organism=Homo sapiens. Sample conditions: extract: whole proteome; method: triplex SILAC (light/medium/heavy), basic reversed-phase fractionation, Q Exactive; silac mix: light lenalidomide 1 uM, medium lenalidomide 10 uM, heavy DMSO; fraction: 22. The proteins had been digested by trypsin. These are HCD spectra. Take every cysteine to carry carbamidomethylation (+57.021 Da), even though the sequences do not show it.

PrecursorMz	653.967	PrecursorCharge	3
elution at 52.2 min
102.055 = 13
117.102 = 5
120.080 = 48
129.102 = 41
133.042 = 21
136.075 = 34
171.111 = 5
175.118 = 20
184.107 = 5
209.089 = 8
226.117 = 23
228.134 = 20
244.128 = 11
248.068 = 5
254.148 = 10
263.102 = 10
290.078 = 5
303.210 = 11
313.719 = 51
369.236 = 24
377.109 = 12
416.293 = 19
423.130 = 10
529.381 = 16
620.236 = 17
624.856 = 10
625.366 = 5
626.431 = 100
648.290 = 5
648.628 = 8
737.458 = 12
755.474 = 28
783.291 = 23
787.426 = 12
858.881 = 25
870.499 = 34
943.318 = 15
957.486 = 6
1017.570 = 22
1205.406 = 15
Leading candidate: DKSCEYCFDEPLLKR (prob. 0.98)
Share of listed intensity explained: 83%; From protein: Serine/threonine-protein kinase Chk2 (CHEK2, O96017); Species: Homo sapiens; Neutral mass: 1958.879 Da
Annotated peaks: y1 = 175.118, y2 = 303.210, y3 = 416.293, y4 = 529.381, y5 = 626.431, y5++ = 313.719, y6 = 755.474, y7 = 870.499, y8 = 1017.570, y13++ = 858.881, b2 = 244.128, b5 = 620.236, b6 = 783.291, b7 = 943.318, b9 = 1205.406, y6-H2O = 737.458, y6-H2O++ = 369.236, b2-H2O = 226.117, precursor-NH3+++ = 648.290, SC internal = 248.068, FD internal = 263.102, CE internal = 290.078, SCE internal = 377.109, CFD internal = 423.130, E immonium = 102.055, F immonium = 120.080, C(cam) immonium = 133.042, Y immonium = 136.075, precursor-NH3+++ iso1 = 648.628